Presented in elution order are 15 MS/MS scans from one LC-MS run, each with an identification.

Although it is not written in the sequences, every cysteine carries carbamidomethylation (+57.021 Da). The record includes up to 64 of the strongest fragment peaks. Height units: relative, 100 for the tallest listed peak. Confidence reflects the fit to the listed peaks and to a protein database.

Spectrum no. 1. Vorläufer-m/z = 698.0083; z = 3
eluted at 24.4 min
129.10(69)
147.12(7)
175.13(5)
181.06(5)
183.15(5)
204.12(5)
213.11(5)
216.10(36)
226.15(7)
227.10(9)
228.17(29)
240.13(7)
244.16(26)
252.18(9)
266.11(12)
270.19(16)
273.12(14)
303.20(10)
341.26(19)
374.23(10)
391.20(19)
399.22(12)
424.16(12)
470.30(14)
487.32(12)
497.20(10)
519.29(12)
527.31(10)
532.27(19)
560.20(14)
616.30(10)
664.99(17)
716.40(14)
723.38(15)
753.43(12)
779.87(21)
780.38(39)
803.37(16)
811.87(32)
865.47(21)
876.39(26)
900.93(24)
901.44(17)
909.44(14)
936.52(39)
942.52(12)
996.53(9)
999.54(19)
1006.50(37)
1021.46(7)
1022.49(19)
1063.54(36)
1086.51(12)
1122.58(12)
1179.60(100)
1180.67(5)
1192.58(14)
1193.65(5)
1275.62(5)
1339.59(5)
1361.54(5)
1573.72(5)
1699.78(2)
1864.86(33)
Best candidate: VKIEGPEM[+15.9949]EGPEGGFKM[+15.9949]PK
P(correct): 0.99
Peak identities:
  129.10 y1-H2O
  228.17 b2
  244.16 y2
  341.26 b3
  391.20 y3
  470.30 b4
  519.29 y4
  527.31 b5
  532.27 y10++
  723.38 y6
  753.43 b7
  779.87 y15-CH4SO++
  811.87 y15++
  876.39 y16++
  909.44 y8
  1006.50 y9
  1063.54 y10
  1086.51 b10
  1192.58 y11
  1339.59 y12
  1573.72 b15
  1864.86 y17

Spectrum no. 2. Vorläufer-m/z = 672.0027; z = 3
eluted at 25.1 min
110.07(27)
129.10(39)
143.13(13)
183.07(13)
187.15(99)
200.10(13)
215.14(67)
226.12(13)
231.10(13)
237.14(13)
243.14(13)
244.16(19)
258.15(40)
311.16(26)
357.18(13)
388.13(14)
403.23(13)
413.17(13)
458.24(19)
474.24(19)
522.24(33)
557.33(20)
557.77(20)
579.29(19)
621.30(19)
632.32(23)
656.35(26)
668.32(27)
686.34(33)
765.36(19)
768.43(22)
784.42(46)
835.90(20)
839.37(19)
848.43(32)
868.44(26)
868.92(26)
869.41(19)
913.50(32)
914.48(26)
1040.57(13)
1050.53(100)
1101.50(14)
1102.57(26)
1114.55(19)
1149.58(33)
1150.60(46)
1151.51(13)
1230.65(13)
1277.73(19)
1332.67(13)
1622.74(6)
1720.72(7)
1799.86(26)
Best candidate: TLEEEAKVHEQVVAEM[+15.9949]R
P(correct): 0.90
Peak identities:
  110.07 imm(H)
  187.15 a2
  215.14 b2
  357.18 internal EQV
  522.24 y4
  557.77 y9++
  621.30 y5
  835.90 y14++
  848.43 y7
  1050.53 y9-CH4SO
  1114.55 y9
  1799.86 y15

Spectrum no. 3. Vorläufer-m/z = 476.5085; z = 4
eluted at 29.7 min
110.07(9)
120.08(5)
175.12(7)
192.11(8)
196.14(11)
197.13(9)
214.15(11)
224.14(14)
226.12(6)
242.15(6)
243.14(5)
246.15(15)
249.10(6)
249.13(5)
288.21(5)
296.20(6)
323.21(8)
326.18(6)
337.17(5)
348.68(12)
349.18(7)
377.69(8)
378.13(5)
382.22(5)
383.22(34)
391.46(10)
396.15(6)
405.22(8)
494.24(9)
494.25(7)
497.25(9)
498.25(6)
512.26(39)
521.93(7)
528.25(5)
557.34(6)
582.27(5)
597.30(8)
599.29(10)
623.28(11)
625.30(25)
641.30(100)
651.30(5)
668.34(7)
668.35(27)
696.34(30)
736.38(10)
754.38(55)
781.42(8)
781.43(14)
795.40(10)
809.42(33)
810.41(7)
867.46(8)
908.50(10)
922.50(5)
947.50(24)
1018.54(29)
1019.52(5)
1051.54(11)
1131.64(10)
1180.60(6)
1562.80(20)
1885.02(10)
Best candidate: QLVPQRDQALIEEHAR
P(correct): 0.99
Peak identities:
  110.07 imm(H)
  175.12 y1
  192.11 y3++
  214.15 a2
  224.14 b2-H2O
  242.15 b2
  246.15 y2
  323.21 b3-H2O
  377.69 y6++
  383.22 y3
  391.46 y13++++
  494.25 y4-H2O
  512.26 y4
  528.25 internal QRDQ
  623.28 y5-H2O
  625.30 internal PQRDQ
  641.30 y5
  696.34 internal PQRDQA
  736.38 y6-H2O
  754.38 y6
  867.46 y7
  947.50 b8-H2O
  1018.54 b9-H2O
  1019.52 b9-NH3
  1131.64 b10-H2O
  1562.80 y13

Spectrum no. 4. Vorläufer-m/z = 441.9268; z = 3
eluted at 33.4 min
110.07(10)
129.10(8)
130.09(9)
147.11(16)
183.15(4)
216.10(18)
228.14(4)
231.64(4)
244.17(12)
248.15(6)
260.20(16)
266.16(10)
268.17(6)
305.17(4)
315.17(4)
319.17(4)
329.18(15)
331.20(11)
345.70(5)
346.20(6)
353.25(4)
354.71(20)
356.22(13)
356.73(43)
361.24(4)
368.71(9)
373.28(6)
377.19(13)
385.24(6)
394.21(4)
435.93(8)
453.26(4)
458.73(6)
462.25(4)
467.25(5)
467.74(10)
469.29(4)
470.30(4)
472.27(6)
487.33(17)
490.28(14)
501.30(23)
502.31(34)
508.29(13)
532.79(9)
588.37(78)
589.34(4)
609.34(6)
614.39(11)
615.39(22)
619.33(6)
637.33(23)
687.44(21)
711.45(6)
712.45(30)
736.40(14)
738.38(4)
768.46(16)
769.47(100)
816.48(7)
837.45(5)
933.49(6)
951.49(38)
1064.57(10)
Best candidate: HKLEEVTNIIK
P(correct): 0.99
Peak identities:
  110.07 imm(H)
  129.10 y1-H2O
  130.09 y1-NH3
  147.11 y1
  216.10 internal TN
  228.14 internal NI
  244.17 y4++
  248.15 b2-H2O
  260.20 y2
  266.16 b2
  319.17 b5++
  329.18 internal TNI
  361.24 b3-H2O
  368.71 b6++
  373.28 y3
  435.93 precursor-H2O+++
  467.25 b8-H2O++
  467.74 b8-NH3++
  470.30 y4-NH3
  487.33 y4
  490.28 b4-H2O
  508.29 b4
  532.79 b9++
  588.37 y5
  589.34 b10++
  609.34 a5
  619.33 b5-H2O
  637.33 b5
  687.44 y6
  736.40 b6
  816.48 y7
  837.45 b7
  933.49 b8-H2O
  951.49 b8
  1064.57 b9

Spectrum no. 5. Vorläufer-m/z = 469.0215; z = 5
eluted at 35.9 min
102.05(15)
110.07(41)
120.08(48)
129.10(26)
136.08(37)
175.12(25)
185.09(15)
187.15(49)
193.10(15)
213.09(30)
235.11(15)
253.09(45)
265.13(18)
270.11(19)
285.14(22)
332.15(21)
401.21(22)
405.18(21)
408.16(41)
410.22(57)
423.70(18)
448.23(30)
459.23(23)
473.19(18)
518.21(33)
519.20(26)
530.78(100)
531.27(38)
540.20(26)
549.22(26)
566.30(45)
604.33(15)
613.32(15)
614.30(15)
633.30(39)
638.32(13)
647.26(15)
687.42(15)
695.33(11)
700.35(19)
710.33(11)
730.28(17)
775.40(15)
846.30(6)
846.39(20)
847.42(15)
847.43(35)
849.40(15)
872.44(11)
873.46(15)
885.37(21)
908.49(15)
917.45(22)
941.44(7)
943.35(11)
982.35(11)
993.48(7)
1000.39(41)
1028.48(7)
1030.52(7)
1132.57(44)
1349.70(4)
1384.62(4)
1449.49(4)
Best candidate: TLFHNPHVNALPDGYEQHDH
P(correct): 0.90
Peak identities:
  102.05 imm(E)
  110.07 imm(H)
  120.08 imm(F)
  136.08 imm(Y)
  187.15 a2
  213.09 internal PD
  253.09 y2-H2O
  270.11 internal PDG
  285.14 internal FH
  408.16 y3
  448.23 internal NPHV
  518.21 y4-H2O
  519.20 y4-NH3
  530.78 b9++
  549.22 y9++
  566.30 b10++
  613.32 b5
  647.26 y5-H2O
  847.42 b7
  885.37 y7
  1000.39 y8

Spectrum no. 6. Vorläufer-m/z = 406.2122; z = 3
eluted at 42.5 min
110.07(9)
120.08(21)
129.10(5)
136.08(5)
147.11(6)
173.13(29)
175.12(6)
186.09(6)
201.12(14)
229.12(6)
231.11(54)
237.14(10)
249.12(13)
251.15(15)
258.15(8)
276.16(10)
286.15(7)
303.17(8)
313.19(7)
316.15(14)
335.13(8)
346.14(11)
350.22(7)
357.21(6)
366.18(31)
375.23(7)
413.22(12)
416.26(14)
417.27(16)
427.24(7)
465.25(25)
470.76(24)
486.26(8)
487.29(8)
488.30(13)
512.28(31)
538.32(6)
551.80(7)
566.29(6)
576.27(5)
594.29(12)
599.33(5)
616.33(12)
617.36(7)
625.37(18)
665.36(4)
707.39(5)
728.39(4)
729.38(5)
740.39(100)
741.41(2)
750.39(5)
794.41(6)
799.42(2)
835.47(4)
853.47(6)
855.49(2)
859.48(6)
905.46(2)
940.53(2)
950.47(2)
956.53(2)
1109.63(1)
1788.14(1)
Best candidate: EFSLDIHVEK
P(correct): 0.99
Peak identities:
  110.07 imm(H)
  120.08 imm(F)
  129.10 y1-H2O
  249.12 a2
  258.15 y2-H2O
  276.16 y2
  313.19 y5++
  346.14 b3-H2O
  350.22 internal IHV
  357.21 y3-H2O
  366.18 internal DIH
  375.23 y3
  427.24 y7++
  465.25 internal DIHV
  470.76 y8++
  512.28 y4
  625.37 y5
  740.39 y6
  835.47 y7-H2O
  853.47 y7

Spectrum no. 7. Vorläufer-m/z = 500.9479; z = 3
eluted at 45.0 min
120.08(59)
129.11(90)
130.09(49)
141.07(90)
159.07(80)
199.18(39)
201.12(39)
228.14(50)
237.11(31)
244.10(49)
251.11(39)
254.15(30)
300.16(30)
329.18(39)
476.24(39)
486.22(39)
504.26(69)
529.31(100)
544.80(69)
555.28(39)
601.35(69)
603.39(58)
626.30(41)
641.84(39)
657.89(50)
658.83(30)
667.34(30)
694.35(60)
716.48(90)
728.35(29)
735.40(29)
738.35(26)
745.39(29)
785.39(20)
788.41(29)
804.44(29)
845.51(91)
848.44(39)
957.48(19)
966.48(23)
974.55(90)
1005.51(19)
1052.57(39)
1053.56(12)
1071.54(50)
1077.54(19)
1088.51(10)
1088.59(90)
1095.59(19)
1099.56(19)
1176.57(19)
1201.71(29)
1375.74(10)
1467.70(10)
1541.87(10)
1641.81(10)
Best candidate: ADLLNEEITNLKK
P(correct): 0.99
Peak identities:
  130.09 y1-NH3
  159.07 a2
  300.16 b3
  329.18 internal ITN
  486.22 internal LNEE
  544.80 y9++
  601.35 y10++
  603.39 y5
  657.89 y11++
  845.51 y7
  974.55 y8
  1088.59 y9

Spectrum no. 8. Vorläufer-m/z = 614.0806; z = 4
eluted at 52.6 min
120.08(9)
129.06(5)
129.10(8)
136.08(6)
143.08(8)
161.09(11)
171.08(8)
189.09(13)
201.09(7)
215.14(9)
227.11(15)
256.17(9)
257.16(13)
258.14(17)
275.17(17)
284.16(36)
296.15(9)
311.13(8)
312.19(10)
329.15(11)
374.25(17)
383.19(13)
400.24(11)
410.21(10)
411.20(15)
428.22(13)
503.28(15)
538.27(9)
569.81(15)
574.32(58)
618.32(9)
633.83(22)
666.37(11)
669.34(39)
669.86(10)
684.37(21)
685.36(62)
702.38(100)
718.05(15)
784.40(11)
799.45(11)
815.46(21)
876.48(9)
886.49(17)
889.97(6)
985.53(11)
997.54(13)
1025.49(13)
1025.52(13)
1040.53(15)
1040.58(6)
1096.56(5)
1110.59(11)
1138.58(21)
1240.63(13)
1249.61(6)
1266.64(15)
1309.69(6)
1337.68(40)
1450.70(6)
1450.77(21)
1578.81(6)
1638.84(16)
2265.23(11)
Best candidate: STLPEANKEREAIQAIQAEVQK
P(correct): 0.90
Peak identities:
  129.10 y1-H2O
  161.09 a2
  189.09 b2
  201.09 internal EA
  258.14 y2-NH3
  275.17 y2
  284.16 b3-H2O
  374.25 y3
  428.22 internal QAEV
  503.28 y4
  574.32 y5
  684.37 y6-H2O
  685.36 y6-NH3
  702.38 y6
  718.05 y19+++
  784.40 b14++
  815.46 y7
  876.48 b16++
  886.49 y8
  997.54 y9-NH3
  1040.53 b19++
  1309.69 y12-H2O
  1638.84 b15
  2265.23 y20

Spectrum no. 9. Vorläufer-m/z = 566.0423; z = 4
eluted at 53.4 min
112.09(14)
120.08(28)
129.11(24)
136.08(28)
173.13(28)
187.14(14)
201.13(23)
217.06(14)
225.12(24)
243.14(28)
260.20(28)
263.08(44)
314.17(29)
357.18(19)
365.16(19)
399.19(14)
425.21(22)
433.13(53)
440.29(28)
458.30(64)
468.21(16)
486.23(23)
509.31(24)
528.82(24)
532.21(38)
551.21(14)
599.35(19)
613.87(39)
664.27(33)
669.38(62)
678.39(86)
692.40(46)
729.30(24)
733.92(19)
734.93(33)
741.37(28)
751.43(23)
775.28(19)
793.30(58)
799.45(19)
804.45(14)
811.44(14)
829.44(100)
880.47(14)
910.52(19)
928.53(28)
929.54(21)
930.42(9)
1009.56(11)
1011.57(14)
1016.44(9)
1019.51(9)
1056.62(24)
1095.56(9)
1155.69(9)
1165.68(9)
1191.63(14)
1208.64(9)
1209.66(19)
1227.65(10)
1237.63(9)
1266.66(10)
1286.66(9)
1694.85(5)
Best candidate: M[+15.9949]DSTVNEIEAVKVHSFPTLK
P(correct): 0.99
Peak identities:
  120.08 imm(F)
  260.20 y2
  314.17 internal IEA
  357.18 internal NEI
  433.13 b4-H2O
  440.29 y4-H2O
  458.30 y4
  528.82 y9++
  532.21 b5-H2O
  613.87 y11++
  664.27 b6
  669.38 y12-H2O++
  678.39 y12++
  692.40 y6
  734.93 y13++
  775.28 b7-H2O
  793.30 b7
  799.45 y14++
  811.44 y7-H2O
  829.44 y7
  910.52 y8-H2O
  928.53 y8
  1056.62 y9
  1155.69 y10

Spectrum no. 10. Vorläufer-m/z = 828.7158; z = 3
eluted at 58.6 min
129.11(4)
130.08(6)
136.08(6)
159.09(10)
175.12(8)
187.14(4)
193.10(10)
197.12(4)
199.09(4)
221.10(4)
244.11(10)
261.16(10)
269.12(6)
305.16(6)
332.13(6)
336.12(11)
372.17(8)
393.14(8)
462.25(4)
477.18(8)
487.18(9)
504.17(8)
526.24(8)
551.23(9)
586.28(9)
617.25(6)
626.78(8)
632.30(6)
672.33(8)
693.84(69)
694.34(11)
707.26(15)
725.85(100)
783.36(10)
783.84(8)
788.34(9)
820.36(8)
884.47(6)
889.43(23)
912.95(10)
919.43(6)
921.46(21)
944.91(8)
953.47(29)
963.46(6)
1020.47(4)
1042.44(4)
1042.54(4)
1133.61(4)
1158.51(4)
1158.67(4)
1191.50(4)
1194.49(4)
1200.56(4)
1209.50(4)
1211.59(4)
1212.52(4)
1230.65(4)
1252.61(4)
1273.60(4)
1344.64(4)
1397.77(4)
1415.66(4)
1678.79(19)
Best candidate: GYDGWQVLDPTPQERSEGM[+15.9949]FR
P(correct): 0.99
Peak identities:
  136.08 imm(Y)
  159.09 imm(W)
  175.12 y1
  193.10 a2
  244.11 internal GW
  305.16 y2-NH3
  336.12 b3
  372.17 internal GWQ
  393.14 b4
  462.25 y4-CH4SO
  526.24 y4
  626.78 y10++
  693.84 y12-CH4SO++
  707.26 b6
  725.85 y12++
  783.36 y13++
  788.34 b7-H2O
  889.43 y15++
  919.43 b8
  921.46 y16-CH4SO++
  953.47 y16++
  963.46 y8-CH4SO
  1678.79 y14

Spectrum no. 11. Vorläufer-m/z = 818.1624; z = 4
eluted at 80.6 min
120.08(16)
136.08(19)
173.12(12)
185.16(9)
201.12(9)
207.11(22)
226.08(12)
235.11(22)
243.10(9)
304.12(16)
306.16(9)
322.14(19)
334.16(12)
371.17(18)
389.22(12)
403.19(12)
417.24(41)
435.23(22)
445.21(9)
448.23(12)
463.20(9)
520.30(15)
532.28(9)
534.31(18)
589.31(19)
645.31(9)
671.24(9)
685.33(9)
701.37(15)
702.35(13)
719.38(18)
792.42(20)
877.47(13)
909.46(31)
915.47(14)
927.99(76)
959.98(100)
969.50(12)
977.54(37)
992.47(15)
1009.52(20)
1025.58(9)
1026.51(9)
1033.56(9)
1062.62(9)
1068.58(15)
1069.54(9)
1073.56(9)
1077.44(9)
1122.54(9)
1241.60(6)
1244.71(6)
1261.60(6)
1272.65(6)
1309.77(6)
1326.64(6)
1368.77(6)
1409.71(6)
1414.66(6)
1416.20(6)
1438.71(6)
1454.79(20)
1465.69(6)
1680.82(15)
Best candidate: YASILNGYQNQVTSM[+15.9949]EQQLVQLRGDLER
P(correct): 0.90
Peak identities:
  136.08 imm(Y)
  201.12 internal SI
  207.11 a2
  235.11 b2
  322.14 b3
  371.17 internal QNQ
  417.24 y3
  435.23 b4
  532.28 y4
  534.31 y9-H2O++
  645.31 b6-NH3
  701.37 b7-H2O
  702.35 b7-NH3
  719.38 b7
  792.42 y13++
  909.46 y15++
  927.99 y16-CH4SO++
  959.98 y16++
  969.50 y8-NH3
  992.47 b9-H2O
  1009.52 y17++
  1068.58 y9-NH3
  1073.56 y18++
  1409.71 y24-NH3++
  1454.79 y12

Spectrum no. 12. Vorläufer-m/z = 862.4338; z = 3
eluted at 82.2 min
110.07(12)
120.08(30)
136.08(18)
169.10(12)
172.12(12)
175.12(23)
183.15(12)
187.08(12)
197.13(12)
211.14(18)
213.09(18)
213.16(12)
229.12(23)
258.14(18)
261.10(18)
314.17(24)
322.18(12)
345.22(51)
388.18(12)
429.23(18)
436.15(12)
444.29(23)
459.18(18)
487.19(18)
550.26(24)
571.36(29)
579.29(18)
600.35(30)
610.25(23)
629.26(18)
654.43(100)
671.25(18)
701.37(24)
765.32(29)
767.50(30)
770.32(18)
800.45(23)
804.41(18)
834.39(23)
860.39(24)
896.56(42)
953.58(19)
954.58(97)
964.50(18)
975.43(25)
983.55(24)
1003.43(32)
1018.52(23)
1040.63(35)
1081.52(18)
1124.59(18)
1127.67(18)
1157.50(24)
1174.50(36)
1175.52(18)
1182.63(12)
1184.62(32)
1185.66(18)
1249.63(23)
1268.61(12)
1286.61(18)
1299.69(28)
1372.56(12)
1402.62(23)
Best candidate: NSFSHDVSELGLDGSSGELPLVGIR
P(correct): 0.90
Peak identities:
  110.07 imm(H)
  120.08 imm(F)
  345.22 y3
  444.29 y4
  654.43 y6
  671.25 b6-NH3
  767.50 y7
  770.32 b7-NH3
  896.56 y8
  953.58 y9
  1003.43 b9
  1268.61 b12-H2O
  1286.61 b12
  1299.69 y13

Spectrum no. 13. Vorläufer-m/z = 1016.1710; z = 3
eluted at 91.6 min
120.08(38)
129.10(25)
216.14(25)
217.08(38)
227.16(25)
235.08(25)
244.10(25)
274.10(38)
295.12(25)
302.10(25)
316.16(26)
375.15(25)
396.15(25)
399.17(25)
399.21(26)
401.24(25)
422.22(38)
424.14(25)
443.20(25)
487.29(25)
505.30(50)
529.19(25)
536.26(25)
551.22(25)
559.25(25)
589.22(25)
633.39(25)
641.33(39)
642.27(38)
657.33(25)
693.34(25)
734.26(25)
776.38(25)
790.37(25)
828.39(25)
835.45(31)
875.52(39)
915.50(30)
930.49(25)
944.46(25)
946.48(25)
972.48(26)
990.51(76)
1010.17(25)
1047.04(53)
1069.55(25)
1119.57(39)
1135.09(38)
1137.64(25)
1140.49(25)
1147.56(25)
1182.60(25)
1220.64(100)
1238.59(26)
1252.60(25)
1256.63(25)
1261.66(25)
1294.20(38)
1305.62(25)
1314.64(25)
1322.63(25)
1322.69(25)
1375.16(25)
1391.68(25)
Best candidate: TDGEGFSLFLGNLNSNKDFDEIKSAISK
P(correct): 0.90
Peak identities:
  120.08 imm(F)
  129.10 y1-H2O
  216.14 y2-H2O
  217.08 b2
  274.10 b3
  302.10 internal DGE
  401.24 y4-NH3
  487.29 y5-H2O
  505.30 y5
  589.22 b6-H2O
  633.39 y6
  875.52 y8
  990.51 y18++
  1010.17 precursor-H2O+++
  1047.04 y19++
  1137.64 y10
  1220.64 y22++
  1238.59 b12
  1322.69 y24++

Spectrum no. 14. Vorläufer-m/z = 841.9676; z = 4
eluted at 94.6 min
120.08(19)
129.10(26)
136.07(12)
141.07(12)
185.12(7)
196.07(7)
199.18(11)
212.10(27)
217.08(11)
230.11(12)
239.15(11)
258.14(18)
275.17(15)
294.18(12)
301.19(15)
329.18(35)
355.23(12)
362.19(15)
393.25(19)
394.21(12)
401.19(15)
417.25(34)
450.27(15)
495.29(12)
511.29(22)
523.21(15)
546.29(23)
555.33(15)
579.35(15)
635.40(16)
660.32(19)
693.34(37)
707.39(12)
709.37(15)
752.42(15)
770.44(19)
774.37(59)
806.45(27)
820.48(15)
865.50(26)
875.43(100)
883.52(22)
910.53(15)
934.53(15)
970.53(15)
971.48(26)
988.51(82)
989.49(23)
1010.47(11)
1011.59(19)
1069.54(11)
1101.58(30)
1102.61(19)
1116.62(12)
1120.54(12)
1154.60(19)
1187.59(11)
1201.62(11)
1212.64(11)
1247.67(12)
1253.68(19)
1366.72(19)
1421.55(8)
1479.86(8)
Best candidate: GTAVSLQLLKPPVVGENISFNVIITNNEAAQK
P(correct): 0.90
Peak identities:
  120.08 imm(F)
  129.10 y1-H2O
  141.07 b2-H2O
  212.10 b3-H2O
  230.11 b3
  258.14 y2-NH3
  275.17 y2
  301.19 a4
  329.18 b4
  355.23 internal LQL
  393.25 internal PPVV
  417.25 y4
  511.29 b6-H2O
  546.29 y5
  660.32 y6
  752.42 b8-H2O
  770.44 b8
  774.37 y7
  865.50 b9-H2O
  875.43 y8
  883.52 b9
  971.48 y9-NH3
  988.51 y9
  1101.58 y10

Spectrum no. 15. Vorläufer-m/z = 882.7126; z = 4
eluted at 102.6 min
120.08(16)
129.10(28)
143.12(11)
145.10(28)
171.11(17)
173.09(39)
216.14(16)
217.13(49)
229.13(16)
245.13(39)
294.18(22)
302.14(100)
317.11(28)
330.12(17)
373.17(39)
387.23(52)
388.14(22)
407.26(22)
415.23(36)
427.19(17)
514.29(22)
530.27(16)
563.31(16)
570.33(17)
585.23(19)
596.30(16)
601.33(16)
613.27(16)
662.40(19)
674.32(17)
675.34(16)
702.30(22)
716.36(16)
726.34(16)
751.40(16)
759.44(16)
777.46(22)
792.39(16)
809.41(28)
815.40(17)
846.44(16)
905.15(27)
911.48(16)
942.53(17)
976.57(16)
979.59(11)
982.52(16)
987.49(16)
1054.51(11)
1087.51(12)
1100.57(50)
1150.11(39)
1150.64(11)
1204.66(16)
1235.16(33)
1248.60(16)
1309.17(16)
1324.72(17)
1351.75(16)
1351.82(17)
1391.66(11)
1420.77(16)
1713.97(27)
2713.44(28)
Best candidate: TAEAVDDIPFGIVSNDAVFSKFEVAKDGVVLFK
P(correct): 0.90
Peak identities:
  120.08 imm(F)
  129.10 y1-H2O
  294.18 y2
  302.14 b3
  317.11 internal SND
  373.17 b4
  388.14 internal SNDA
  407.26 y3
  415.23 internal IPFG
  601.33 internal PFGIVS
  702.30 b7
  759.44 y7-H2O
  777.46 y7
  905.15 y25+++
  942.53 y17++
  976.57 y9
  1100.57 y20++
  1150.11 y21++
  1235.16 y23++
  1351.75 y12
  1713.97 y15
  2713.44 y25

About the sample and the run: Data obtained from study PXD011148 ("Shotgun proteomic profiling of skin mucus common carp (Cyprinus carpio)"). The sample material stems from Cyprinus carpio. Sample details: material: skin mucus; treatment: Ichthyophthirius multifiliis exposure by cohabitation; time: 9 days post-exposure; group: exposed 9 days. Protease: trypsin. The peptides were measured on TripleTOF 5600.